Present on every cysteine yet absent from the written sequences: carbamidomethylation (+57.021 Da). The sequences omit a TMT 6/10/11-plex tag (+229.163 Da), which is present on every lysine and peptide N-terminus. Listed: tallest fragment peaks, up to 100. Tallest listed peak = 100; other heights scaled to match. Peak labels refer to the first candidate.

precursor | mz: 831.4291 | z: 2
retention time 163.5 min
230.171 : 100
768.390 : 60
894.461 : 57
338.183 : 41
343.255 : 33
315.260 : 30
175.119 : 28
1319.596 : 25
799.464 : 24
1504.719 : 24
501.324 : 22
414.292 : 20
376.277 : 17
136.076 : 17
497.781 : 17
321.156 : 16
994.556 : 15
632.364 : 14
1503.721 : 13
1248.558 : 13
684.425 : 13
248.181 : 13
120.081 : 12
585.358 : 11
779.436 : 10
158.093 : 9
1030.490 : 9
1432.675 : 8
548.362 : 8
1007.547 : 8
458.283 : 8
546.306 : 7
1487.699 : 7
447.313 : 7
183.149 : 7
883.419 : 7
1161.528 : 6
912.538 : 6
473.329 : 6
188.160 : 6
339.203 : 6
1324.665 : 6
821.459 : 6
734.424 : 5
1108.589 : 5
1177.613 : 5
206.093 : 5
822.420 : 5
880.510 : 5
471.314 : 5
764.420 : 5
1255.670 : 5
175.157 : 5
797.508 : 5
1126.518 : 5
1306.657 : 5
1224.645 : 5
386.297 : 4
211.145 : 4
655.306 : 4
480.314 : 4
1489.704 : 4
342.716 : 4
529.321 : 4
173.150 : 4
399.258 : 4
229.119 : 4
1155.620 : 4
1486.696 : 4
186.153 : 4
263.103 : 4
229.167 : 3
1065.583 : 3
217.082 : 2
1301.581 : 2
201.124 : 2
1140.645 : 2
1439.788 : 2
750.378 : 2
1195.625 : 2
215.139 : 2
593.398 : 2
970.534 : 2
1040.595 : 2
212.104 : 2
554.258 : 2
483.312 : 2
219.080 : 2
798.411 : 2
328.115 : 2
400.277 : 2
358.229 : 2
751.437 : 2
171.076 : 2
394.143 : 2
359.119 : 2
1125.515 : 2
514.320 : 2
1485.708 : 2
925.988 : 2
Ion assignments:
175.119,y1 +R
338.183,y2 +Y
554.258,y4 +SE
655.306,y5 +T
768.390,y6 +L
883.419,y7 +D
1030.490,y8 +F
1161.528,y9 +M
1248.558,y10 +S
1319.596,y11 +A
343.255,b1 +I
414.292,b2 +A
501.324,b3 +S
632.364,b4 +M
779.436,b5 +F
894.461,b6 +D
1007.547,b7 +L
1108.589,b8 +T
1195.625,b9 +S
1324.665,b10 +E
158.093,y1-NH3
321.156,y2-NH3
750.378,y6-H2O
1301.581,y11-H2O
483.312,b3-H2O
1177.613,b9-H2O
1306.657,b10-H2O
315.260,a1
386.297,a2
473.329,a3
751.437,a5
822.420,prec-H2O^2
201.124,internal-DL-CO
215.139,internal-LT
217.082,internal-SE
219.080,internal-SM
229.119,internal-DL
263.103,internal-FD
394.143,internal-MFD
120.081,immonium F
136.076,immonium Y
230.171,whole tag
Peptide candidates:
#1 IASMFDLTSEYR | probable
Modifications: only the fixed ones
Chemical formula: C71[13C]4H117N16[15N]O23S
Calculated mass: 1660.8333 Da
Intensity explained: 63%
Cleavages seen: 11 of 11
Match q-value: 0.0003
Protein match: Dedicator of cytokinesis protein 8 (DOCK8, Q8NF50)
Precursor neutral mass: 1660.844 Da
Stretches of unproven order: none

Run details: Sample origin: Homo sapiens. Experimental condition: material: lung tissue; clinical group: never-smoker lung adenocarcinoma without EGFR or ALK alteration; extract: tryptic peptides, high-pH reversed-phase fraction, global proteome; fraction: 10. The proteins underwent trypsin digestion. Measured on Q Exactive (HCD).